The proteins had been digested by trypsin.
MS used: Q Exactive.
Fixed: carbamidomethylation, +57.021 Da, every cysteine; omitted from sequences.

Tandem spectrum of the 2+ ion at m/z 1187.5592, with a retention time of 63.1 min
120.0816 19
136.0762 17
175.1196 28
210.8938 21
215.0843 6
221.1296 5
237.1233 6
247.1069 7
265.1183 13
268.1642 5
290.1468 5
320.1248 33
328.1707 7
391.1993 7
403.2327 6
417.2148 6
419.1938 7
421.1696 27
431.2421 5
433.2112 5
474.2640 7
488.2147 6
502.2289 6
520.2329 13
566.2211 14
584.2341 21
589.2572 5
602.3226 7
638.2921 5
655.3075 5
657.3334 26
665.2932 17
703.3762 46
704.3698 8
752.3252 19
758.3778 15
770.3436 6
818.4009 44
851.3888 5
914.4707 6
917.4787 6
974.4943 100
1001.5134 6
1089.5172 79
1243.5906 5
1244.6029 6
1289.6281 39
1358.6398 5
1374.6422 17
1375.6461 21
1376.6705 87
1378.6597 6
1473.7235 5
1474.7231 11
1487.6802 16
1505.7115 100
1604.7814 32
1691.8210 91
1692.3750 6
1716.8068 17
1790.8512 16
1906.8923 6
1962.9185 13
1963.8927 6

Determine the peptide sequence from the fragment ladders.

The precursor appears at m/z 1187.5592 with charge 2+; its neutral mass is 2373.104 Da.

For the y series, read from the C-terminus and start from water plus a proton (19.018):
y1 175.1196: +156.1018 = R
y2 290.1468: +115.0272 = D
y3 403.2327: +113.0859 = L/I
y4 474.2640: +71.0313 = A
y5 602.3226: +128.0586 = Q
y6 703.3762: +101.0536 = T
y7 818.4009: +115.0247 = D
y8 917.4787: +99.0778 = V
y9 974.4943: +57.0156 = G
y10 1089.5172: +115.0229 = D
y12 1289.6281: +200.1109 = a gap consistent with L/I + S, or T + V
y13 1376.6705: +87.0424 = S
y14 1505.7115: +129.0410 = E
y15 1604.7814: +99.0699 = V
y16 1691.8210: +87.0396 = S
y(n) 1962.9185: +271.0975 = an unassigned stretch
Remaining mass between the last y ion and MH+: 411.19 = an unassigned stretch

Here is the b series, read from the N-terminus and starting from a proton (1.007):
b2 265.1183: +264.1110 = a gap consistent with T + Y
b(n) 584.2341: +319.1158 = an unassigned stretch
b(n) 770.3436: +186.1095 = a gap consistent with S + V

From b 265.1183, y 1962.9185 and the neutral mass: 147.08 = F
From b 584.2341, y 1962.9185 and the neutral mass: 172.03 = a gap consistent with D + G
From b 584.2341, y 1691.8210 and the neutral mass: 99.06 = V

So far the sequence reads <gap 264.1110>F<gap 172.03>VSVES<gap 200.1109>DGVDTQALDR, with masses in place of the unread parts. Each L may be isoleucine.

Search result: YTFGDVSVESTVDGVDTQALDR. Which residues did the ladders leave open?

The gap of 264.1110 is YT, calculated 264.111.
The gap of 172.03 is GD, calculated 172.048.
The gap of 200.1109 is TV, calculated 200.116.
Total: 2373.097 Da calculated, 2373.104 Da from the precursor.

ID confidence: very high
Matched peaks:
120.0816	Imm-F
136.0762	Imm-Y
175.1196	y1
237.1233	a2
247.1069	b2-H2O
265.1183	b2
290.1468	y2
320.1248	int FGD
403.2327	y3
419.1938	int FGDV
421.1696	int TFGD
474.2640	y4
566.2211	b5-H2O
584.2341	b5
602.3226	y5
665.2932	b6-H2O
703.3762	y6
752.3252	b7-H2O
770.3436	b7
818.4009	y7
851.3888	b8-H2O
917.4787	y8
974.4943	y9
1089.5172	y10
1289.6281	y12
1358.6398	y13-H2O
1376.6705	y13
1487.6802	y14-H2O
1505.7115	y14
1604.7814	y15
1691.8210	y16
1790.8512	y17
1962.9185	y19